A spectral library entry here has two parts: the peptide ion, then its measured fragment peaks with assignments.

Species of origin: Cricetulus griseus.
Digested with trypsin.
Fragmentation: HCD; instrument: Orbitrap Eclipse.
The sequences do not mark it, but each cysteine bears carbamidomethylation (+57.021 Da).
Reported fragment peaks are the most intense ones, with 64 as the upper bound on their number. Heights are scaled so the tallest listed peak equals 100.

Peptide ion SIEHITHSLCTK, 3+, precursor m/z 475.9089
155.093	21	?
157.133	14	?
173.128	100	a2
175.119	18	?
185.128	6	?
201.123	14	b2
204.133	14	?
221.104	6	?
223.155	7	?
228.135	6	?
230.150	9	y2-H2O
232.141	5	?
235.109	5	?
248.115	5	?
248.159	6	y2
249.097	26	?
251.151	5	?
263.103	5	?
266.124	35	?
267.107	17	?
276.165	5	?
345.225	5	?
347.183	5	?
361.190	5	?
365.192	8	?
380.195	7	internal-IEH
391.158	6	y3-NH3
398.246	8	?
402.219	5	?
403.199	8	?
408.192	7	y3
420.234	7	?
436.231	8	?
446.220	6	?
458.258	34	?
466.769	5	?
467.275	7	?
469.904	8	precursor-H2O³⁺
480.253	5	y8²⁺
506.286	9	?
521.277	5	y4
548.781	16	y9²⁺
560.341	7	?
586.367	21	?
587.378	5	?
604.298	24	y10-H2O²⁺
608.305	18	y5
613.303	29	y10²⁺
636.303	5	?
637.292	7	?
671.375	5	?
685.434	77	?
688.397	5	?
704.367	5	?
720.367	20	?
721.369	28	?
742.405	7	?
745.367	8	y6
747.365	9	?
748.360	7	?
803.424	8	?
813.493	66	?
846.413	20	y7
959.492	10	y8
How sure: firm, 99%

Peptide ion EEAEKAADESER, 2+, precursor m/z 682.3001
147.112	2	?
155.118	2	?
158.091	2	y1-NH3
173.091	2	internal-EA-CO
175.119	12	y1
195.075	2	?
200.139	3	internal-KA
201.087	13	internal-EA
212.138	3	?
213.087	3	?
231.097	11	a2
240.134	14	internal-EK-H2O
241.082	10	b2-H2O
258.143	3	internal-EK
259.092	18	b2
284.123	5	?
311.169	3	internal-AEK-H2O
312.118	16	b3-H2O
329.180	4	internal-AEK
330.129	13	b3
374.165	2	y3-NH3
391.194	10	y3
400.216	3	internal-AEKA
413.165	2	?
431.176	2	a4
441.161	3	b4-H2O
453.219	20	y8²⁺
459.170	9	b4
508.735	7	y9-H2O²⁺
517.741	6	y9²⁺
520.235	25	y4
553.259	32	y10²⁺
587.271	3	b5
608.772	5	y11-H2O²⁺
612.296	2	?
617.360	2	?
617.775	11	y11²⁺
618.286	5	?
622.280	3	?
622.771	2	?
635.260	15	y5
640.290	10	b6-H2O
647.342	2	?
658.305	10	b6
664.284	7	?
673.295	100	precursor-H2O²⁺
673.401	2	?
673.444	3	?
706.298	52	y6
711.324	2	b7-H2O
729.341	4	b7
777.335	89	y7
777.471	2	?
826.358	3	b8-H2O
844.361	7	b8
905.429	39	y8
908.476	3	?
1016.458	2	y9-H2O
1034.470	16	y9
1037.522	4	?
1105.510	17	y10
1148.550	2	?
1165.569	6	?
1189.487	2	b11
How sure: firm, 99%

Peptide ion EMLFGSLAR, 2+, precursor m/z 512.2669
110.071	9	?
120.080	53	imm(F)
120.091	3	?
129.102	14	?
130.065	5	?
130.086	4	?
136.075	4	?
147.113	9	?
155.081	4	?
159.091	11	?
167.081	16	?
170.061	4	?
173.128	10	internal-SL-CO
175.119	15	y1
183.113	5	internal-SL-H2O
185.092	28	?
185.165	9	?
187.071	4	?
197.127	4	?
201.123	6	internal-SL
203.103	5	?
205.098	3	internal-FG
215.085	4	?
226.120	5	?
227.103	5	?
231.098	4	?
233.095	51	a2
233.163	12	internal-LF-CO
243.080	10	b2-H2O
246.157	5	y2
261.090	37	b2
261.158	4	internal-LF
269.093	3	?
272.172	15	?
276.132	4	?
284.199	4	?
301.154	3	?
304.126	6	?
326.191	3	?
328.131	5	?
356.164	11	b3-H2O
359.243	3	y3
373.208	22	?
374.165	7	?
395.208	4	?
399.170	8	?
413.220	4	?
423.200	3	?
441.213	5	?
446.273	15	y4
466.248	4	?
484.262	13	?
485.285	4	y5-H2O
494.250	5	?
503.292	100	y5
573.322	4	?
632.355	3	y6-H2O
633.331	4	y6-NH3
650.360	97	y6
661.369	3	?
720.394	13	?
763.445	54	y7
792.415	4	?
1062.592	7	?
How sure: firm, 99%